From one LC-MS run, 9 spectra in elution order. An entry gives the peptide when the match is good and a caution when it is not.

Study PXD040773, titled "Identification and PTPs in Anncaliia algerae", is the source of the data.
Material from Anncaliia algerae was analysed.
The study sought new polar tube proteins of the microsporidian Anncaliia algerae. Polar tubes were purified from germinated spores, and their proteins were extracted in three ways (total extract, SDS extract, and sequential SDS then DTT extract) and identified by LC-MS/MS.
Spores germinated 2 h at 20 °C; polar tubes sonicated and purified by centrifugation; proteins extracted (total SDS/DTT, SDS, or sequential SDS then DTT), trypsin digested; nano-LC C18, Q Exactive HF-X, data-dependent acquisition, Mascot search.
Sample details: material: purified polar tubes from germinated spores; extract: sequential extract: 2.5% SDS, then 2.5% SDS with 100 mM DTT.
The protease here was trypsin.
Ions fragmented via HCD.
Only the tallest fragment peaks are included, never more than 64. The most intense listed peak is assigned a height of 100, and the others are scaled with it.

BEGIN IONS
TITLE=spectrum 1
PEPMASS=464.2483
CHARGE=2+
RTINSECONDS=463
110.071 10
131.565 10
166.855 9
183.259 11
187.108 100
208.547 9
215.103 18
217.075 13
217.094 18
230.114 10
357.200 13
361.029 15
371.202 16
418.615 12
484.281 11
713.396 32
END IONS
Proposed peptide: DVTQIHSK
Confidence: highly likely, 90%
Competing matches: none
Modifications: none
Mass error: -0.1 ppm
Matched intensity: 68%
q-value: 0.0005
Precursor neutral mass: 926.482 Da
Peak annotations: 110.071 immonium H; 187.108 a2; 215.103 b2; 230.114 internal TQ; 357.200 y6++; 371.202 y3; 484.281 y4; 713.396 y6

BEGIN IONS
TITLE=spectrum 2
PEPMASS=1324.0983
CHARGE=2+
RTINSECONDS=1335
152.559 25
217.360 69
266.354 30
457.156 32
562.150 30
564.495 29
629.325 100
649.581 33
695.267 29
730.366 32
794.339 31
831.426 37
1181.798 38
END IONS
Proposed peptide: YYPDEDGASVSTTETTVTTPEQQK
Confidence: about even, 60%
Competing matches: none
Precursor neutral mass: 2646.182 Da
Peak annotations: 457.156 internal PDED; 629.325 y5; 730.366 y6; 831.426 y7

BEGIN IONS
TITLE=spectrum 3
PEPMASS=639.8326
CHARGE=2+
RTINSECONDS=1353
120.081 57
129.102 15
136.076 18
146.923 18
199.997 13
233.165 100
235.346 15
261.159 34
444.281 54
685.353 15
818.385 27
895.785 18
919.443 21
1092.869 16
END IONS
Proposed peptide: FIVTGSDDPSIK
Confidence: highly likely, 90%
Competing matches: none
Modifications: none
Mass error: +0.2 ppm
Matched intensity: 73%
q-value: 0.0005
Precursor neutral mass: 1277.651 Da
Peak annotations: 120.081 immonium F; 129.102 y1-H2O; 233.165 a2; 261.159 b2; 444.281 y4; 818.385 y8; 919.443 y9

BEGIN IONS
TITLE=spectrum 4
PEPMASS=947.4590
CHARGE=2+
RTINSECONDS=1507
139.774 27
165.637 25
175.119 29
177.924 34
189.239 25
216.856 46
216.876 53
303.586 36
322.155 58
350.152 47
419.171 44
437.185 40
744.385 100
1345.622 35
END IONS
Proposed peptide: WYSIYVNSHPTLEER
Confidence: highly likely, 90%
Competing matches: none
Modifications: none
Mass error: -1.2 ppm
Matched intensity: 53%
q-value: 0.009
Precursor neutral mass: 1892.903 Da
Peak annotations: 175.119 y1; 322.155 a2; 350.152 b2; 419.171 b3-H2O; 437.185 b3; 744.385 y6

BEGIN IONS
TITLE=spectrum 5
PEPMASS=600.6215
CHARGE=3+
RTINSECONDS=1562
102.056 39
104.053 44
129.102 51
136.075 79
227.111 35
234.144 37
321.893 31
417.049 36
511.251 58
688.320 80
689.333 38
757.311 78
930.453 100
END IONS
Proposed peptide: SSLREDIELMDYNSK
Confidence: highly likely, 90%
Competing matches: none
Modifications: none
Mass error: +1.1 ppm
Matched intensity: 80%
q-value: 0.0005
Precursor neutral mass: 1798.843 Da
Peak annotations: 102.056 immonium E; 104.053 immonium M; 129.102 y1-H2O; 136.075 immonium Y; 234.144 y2; 511.251 y4; 688.320 b6; 757.311 y6; 930.453 b8

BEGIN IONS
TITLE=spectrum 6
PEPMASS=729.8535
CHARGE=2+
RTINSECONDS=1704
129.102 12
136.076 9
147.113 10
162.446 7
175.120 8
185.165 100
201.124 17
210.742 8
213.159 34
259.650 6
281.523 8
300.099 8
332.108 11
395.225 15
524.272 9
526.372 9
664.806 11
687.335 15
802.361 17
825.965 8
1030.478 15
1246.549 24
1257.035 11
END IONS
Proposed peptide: IVTDDIDYETFK
Confidence: almost certain, 99%
Competing matches: none
Modifications: none
Mass error: -0.1 ppm
Matched intensity: 77%
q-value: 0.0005
Precursor neutral mass: 1457.692 Da
Peak annotations: 129.102 y1-H2O; 136.076 immonium Y; 147.113 y1; 185.165 a2; 201.124 internal VT; 213.159 b2; 332.108 internal TDD; 395.225 y3; 524.272 y4; 687.335 y5; 802.361 y6; 1030.478 y8; 1246.549 y10

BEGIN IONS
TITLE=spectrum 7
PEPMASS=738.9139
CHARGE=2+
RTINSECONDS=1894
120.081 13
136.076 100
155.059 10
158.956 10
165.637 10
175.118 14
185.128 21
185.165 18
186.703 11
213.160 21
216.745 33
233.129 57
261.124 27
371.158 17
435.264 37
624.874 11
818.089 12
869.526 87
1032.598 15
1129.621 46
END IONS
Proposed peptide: LAYPYPGSINLIR
Confidence: highly likely, 90%
Competing matches: none
Modifications: none
Mass error: -0.3 ppm
Matched intensity: 71%
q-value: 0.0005
Precursor neutral mass: 1475.813 Da
Peak annotations: 136.076 immonium Y; 175.118 y1; 185.128 b2; 233.129 internal YP-CO; 261.124 internal YP; 435.264 y8++; 869.526 y8; 1032.598 y9; 1129.621 y10

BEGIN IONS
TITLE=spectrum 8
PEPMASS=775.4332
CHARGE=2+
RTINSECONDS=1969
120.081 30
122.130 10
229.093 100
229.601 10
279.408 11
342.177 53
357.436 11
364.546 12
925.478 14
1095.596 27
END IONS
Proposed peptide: NNLIGITYLTAAASK
Confidence: about even, 60%
Competing matches: none
Precursor neutral mass: 1548.852 Da
Peak annotations: 229.093 b2; 342.177 b3; 1095.596 y11

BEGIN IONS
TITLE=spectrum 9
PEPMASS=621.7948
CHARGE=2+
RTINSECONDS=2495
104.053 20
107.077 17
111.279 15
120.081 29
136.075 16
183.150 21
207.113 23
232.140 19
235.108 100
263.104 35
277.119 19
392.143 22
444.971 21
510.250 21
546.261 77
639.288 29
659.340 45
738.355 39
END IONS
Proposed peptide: DFELVEFMGR
Confidence: almost certain, 99%
Competing matches: none
Modifications: none
Mass error: -0.0 ppm
Matched intensity: 59%
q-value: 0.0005
Precursor neutral mass: 1241.575 Da
Peak annotations: 104.053 immonium M; 120.081 immonium F; 232.140 y2; 235.108 a2; 263.104 b2; 277.119 internal FE; 392.143 b3; 510.250 y4; 639.288 y5; 738.355 y6